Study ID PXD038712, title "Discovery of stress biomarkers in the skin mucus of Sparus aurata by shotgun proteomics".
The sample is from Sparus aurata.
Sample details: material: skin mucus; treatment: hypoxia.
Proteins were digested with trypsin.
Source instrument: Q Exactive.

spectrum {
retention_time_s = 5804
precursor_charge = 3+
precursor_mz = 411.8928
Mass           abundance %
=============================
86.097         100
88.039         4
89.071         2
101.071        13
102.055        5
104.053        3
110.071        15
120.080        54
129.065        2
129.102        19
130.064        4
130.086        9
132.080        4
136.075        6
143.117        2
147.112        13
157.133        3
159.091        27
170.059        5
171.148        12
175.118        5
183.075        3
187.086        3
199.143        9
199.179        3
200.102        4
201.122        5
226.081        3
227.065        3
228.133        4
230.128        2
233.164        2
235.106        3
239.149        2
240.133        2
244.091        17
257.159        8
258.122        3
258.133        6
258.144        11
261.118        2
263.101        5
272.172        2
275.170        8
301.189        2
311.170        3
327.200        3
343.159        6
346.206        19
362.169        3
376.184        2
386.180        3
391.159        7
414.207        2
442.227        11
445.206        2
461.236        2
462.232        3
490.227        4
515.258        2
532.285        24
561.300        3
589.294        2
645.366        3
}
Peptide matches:
1) VVQDFLWAQK [firm]
PTMs: none
Formula: C59H88N14O15
Calculated monoisotopic mass: 1232.6554 Da
Backbone bonds with an ion: 8 of 9
Protein: protein-arginine deiminase (PADI1, A0A671YIK1)
Protein positions: 474-483
Neutral mass: 1232.657 Da
Stretches of unproven order: none
Matched peaks:
mz,ion
86.097,L/I immonium
88.039,D immonium
101.071,Q immonium
120.080,F immonium
129.102,y1-H2O
130.086,y1-NH3
147.112,y1
159.091,W immonium
171.148,a2
199.143,b2
200.102,internal AQ
228.133,internal VQ
230.128,internal WA-CO
235.106,internal DF-CO
244.091,internal QD
257.159,y2-H2O
258.122,internal WA
258.133,y4-NH3 2+
258.144,y2-NH3
263.101,internal DF
275.170,y2
327.200,b3
343.159,internal VQD
346.206,y3
376.184,internal DFL
386.180,internal WAQ
391.159,internal QDF
442.227,b4
490.227,internal VQDF
515.258,y4-NH3
532.285,y4
561.300,a5
589.294,b5
645.366,y5